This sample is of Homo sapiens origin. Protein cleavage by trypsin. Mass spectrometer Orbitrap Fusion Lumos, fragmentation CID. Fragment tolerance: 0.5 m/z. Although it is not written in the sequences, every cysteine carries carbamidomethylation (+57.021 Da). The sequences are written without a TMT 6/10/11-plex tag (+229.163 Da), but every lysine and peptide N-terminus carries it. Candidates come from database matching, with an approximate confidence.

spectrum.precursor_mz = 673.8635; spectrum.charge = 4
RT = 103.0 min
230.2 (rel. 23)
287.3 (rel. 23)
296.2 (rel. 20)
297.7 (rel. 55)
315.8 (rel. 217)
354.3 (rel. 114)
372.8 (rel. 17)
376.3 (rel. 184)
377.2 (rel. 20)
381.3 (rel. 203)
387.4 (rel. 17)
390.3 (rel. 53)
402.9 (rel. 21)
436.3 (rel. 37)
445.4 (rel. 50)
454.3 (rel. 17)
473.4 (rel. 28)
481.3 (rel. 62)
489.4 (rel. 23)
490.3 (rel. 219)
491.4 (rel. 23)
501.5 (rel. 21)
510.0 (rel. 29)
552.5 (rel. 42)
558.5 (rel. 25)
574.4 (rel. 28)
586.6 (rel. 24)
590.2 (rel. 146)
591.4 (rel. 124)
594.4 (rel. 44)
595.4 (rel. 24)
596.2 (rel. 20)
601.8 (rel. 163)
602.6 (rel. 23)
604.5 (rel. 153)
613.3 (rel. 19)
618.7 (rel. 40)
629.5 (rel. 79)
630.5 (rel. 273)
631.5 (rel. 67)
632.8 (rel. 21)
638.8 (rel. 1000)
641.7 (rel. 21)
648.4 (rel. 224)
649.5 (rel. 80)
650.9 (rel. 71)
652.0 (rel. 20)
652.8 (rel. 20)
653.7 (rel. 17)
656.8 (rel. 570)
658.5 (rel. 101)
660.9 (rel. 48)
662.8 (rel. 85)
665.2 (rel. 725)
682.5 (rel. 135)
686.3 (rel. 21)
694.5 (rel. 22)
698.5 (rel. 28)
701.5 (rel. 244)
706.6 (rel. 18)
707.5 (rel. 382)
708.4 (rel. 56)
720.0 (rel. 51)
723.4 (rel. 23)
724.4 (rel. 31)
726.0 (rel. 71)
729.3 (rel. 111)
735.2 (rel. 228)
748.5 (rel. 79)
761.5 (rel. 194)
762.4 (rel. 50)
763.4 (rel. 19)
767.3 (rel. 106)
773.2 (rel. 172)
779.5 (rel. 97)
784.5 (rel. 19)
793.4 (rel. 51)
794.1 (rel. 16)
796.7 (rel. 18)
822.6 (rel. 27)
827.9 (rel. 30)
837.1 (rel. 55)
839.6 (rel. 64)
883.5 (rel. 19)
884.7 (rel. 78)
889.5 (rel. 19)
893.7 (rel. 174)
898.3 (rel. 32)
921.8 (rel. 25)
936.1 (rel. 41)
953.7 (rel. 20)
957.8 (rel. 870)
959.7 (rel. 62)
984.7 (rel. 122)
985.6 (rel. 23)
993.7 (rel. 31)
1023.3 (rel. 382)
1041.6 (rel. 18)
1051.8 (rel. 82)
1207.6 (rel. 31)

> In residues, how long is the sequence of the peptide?
The peptide has 20 residues.

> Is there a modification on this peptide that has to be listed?
No, there is none to report.

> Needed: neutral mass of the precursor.
The neutral mass is 2691.425 Da, from (m/z − 1.00728) × 4.

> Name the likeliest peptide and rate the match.
NHILPPMDHSTISLQMGTNK - 99%

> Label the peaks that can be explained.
{"638.8": "b(15)+++", "957.8": "b(15)++", "707.5": "b(4)", "1023.3": "b(16)++", "630.5": "y(15)+++ or y(4)-H2O", "701.5": "b(17)+++", "735.2": "b(18)+++", "648.4": "y(4)", "490.3": "y(2)", "761.5": "y(5)-H2O", "376.3": "y(1)", "893.7": "b(14)++", "773.2": "b(19)+++ or y(12)++", "682.5": "b(16)+++", "591.4": "y(3)", "984.7": "y(16)-H2O++", "354.3": "b(4)++", "779.5": "y(5)", "662.8": "y(16)+++", "1051.8": "b(17)++", "649.5": "y(4) 13C", "481.3": "b(2)", "708.4": "b(4) 13C", "837.1": "b(13)++", "390.3": "y(5)++", "793.4": "b(12)++", "594.4": "b(3)", "993.7": "y(16)++", "491.4": "y(2) 13C", "377.2": "y(1) 13C"}

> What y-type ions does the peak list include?
y1, y2, y3, y4, y5 and y16.

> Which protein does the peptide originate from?
Calponin-2 (CNN2, Q99439), residues 195 to 214.